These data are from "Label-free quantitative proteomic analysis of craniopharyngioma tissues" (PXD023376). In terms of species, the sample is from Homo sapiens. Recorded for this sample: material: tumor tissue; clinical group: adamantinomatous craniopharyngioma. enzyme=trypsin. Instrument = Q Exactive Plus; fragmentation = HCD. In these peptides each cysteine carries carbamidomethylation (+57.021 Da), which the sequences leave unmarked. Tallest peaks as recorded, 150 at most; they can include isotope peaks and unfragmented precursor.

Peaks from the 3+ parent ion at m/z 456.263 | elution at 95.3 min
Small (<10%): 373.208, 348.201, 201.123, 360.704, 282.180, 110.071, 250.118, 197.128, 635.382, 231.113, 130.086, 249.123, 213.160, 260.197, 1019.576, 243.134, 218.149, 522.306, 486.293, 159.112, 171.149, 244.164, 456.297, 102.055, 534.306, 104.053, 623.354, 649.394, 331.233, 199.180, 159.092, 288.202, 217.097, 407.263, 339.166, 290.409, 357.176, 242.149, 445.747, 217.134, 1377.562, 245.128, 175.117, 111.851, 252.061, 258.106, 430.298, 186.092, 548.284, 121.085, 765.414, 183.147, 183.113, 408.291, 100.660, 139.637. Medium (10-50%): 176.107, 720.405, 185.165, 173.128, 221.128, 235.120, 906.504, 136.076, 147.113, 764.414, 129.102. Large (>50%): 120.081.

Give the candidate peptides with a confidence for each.
FTVISVPHLPEK
Estimated confidence: 0.99

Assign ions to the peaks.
{"102.06": "E immonium", "110.07": "H immonium", "120.08": "F immonium", "121.09": "F immonium isotope", "129.10": "y1-H2O", "130.09": "y1-NH3", "147.11": "y1", "173.13": "internal TV-CO", "183.11": "internal TV-H2O", "185.17": "internal VI-CO", "197.13": "internal VP", "201.12": "internal TV", "213.16": "internal VI", "221.13": "a2", "231.11": "b2-H2O", "235.12": "internal PH", "249.12": "b2", "348.20": "internal PHL", "360.70": "y6 2+", "373.21": "y3", "486.29": "y4", "623.35": "y5", "720.41": "y6", "906.50": "y8"}

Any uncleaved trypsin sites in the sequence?
No.

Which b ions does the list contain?
b2.